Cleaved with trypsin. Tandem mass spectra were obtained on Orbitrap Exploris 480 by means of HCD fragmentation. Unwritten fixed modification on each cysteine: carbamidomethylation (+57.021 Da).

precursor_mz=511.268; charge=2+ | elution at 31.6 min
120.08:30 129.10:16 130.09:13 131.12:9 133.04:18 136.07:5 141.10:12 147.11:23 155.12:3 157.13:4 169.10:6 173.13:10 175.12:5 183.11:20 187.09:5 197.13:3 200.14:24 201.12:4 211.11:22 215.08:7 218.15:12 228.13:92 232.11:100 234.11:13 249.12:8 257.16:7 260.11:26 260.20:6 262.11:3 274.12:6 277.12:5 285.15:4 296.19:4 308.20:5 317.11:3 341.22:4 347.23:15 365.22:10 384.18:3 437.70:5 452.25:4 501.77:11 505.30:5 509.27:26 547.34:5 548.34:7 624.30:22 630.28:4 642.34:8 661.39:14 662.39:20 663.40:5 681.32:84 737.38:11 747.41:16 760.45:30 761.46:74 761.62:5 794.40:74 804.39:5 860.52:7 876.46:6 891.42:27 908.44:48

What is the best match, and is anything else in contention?
1) INLGDGSFAK (0.99)

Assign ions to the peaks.
m/z 147.11: y1
m/z 218.15: y2
m/z 365.22: y3
m/z 452.25: y4
m/z 509.27: y5
m/z 624.30: y6
m/z 681.32: y7
m/z 794.40: y8
m/z 908.44: y9
m/z 228.13: b2
m/z 341.22: b3
m/z 804.39: b8
m/z 129.10: y1-18
m/z 130.09: y1-17
m/z 201.12: y2-17
m/z 891.42: y9-17
m/z 211.11: b2-17
m/z 200.14: a2
m/z 285.15: NLG internal
m/z 317.11: GDGS internal
m/z 120.08: imm. F

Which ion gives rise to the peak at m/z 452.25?
The annotation at m/z 452.25 is y4, which stands for the last 4 residues (SFAK), charge 1+.

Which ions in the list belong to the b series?
b2, b3 and b8.

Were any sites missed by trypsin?
No, none.

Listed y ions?
y1, y2, y3, y4, y5, y6, y7, y8 and y9.